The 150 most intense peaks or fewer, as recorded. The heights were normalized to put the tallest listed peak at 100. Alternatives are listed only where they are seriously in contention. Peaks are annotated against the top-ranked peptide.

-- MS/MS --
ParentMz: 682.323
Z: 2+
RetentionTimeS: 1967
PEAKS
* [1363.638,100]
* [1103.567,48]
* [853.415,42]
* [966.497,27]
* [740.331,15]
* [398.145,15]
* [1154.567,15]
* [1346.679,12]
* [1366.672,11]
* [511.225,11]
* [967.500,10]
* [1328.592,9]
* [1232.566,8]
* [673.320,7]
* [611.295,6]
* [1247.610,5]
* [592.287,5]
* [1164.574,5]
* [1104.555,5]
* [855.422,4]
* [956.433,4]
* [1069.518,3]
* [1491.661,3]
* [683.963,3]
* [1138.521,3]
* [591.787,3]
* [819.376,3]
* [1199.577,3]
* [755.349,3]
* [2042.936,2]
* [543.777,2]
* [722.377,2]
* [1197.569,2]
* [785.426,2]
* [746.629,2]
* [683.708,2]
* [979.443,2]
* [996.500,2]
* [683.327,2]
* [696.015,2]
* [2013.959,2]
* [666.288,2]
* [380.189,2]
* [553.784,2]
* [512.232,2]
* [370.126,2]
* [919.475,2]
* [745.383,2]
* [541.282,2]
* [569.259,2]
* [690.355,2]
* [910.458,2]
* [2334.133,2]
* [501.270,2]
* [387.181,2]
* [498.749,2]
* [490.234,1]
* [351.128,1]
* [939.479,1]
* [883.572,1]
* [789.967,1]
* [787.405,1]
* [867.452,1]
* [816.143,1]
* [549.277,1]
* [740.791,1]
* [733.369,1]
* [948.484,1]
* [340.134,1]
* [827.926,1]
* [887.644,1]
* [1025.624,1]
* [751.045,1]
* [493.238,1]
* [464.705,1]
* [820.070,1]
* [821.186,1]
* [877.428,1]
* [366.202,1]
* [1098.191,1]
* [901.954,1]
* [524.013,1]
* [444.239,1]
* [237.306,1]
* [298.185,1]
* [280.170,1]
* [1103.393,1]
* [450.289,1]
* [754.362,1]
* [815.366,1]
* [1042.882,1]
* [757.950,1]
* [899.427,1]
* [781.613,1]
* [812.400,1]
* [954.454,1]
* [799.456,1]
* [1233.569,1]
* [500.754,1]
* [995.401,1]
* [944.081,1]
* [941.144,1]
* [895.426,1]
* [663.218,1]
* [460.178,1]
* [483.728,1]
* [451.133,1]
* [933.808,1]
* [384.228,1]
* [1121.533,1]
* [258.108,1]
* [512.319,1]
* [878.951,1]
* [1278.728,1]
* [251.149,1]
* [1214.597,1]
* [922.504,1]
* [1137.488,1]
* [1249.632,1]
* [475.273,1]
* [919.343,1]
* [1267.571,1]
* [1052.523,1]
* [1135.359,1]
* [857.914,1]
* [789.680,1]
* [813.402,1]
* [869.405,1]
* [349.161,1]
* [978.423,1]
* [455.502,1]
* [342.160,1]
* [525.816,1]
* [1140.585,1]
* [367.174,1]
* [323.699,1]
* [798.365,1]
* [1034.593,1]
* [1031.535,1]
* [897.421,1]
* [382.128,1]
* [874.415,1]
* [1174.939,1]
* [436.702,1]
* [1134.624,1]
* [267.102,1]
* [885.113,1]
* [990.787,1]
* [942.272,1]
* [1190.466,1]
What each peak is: y4 (611.30), y5 +E (740.33), y6 +L (853.42), y7 +L (966.50), y8 +H (1103.57), y9 +E (1232.57), b3 +MEH (398.15), b4 +L (511.23), b8 (996.50), b8^2 (498.75), b9^2 +W (591.79), y7-H2O (948.48), y8-NH3^2 (543.78), y9-H2O (1214.60), b8-NH3 (979.44), b8-NH3^2 (490.23), b9-H2O (1164.57), parent-H2O^2 (673.32), parent (1363.64), HL internal (251.15), EH internal (267.10), EHL internal (380.19), LLER internal (512.32), b4 iso1 (512.23), y7 iso1 (967.50), y8 iso1 (1104.56), y9 iso1 (1233.57)
Top hit: MEHLLERSWY (prob. 99%)
Modifications: none
Chemical formula: C62H90N16O17S
Calculated mass: 1362.6391 Da
Matched intensity: 61%
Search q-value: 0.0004
Protein match: E3 ubiquitin-protein ligase synoviolin (SYVN1, Q86TM6)
Position in protein: 74-83
Protein's organism: Homo sapiens
Observed mass: 1362.631 Da
Order not fixed by the main ion series: R7-S8

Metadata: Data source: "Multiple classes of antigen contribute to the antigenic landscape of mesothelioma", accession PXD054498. Sample origin: Homo sapiens. Conditions of this sample: material: pleural effusion cells; clinical group: epithelioid malignant pleural mesothelioma; extract: HLA class I peptides (W6/32 immunoprecipitation). The spectra come from peptides that were not subjected to protease digestion. Acquisition was done on Bruker Daltonics timsTOF series.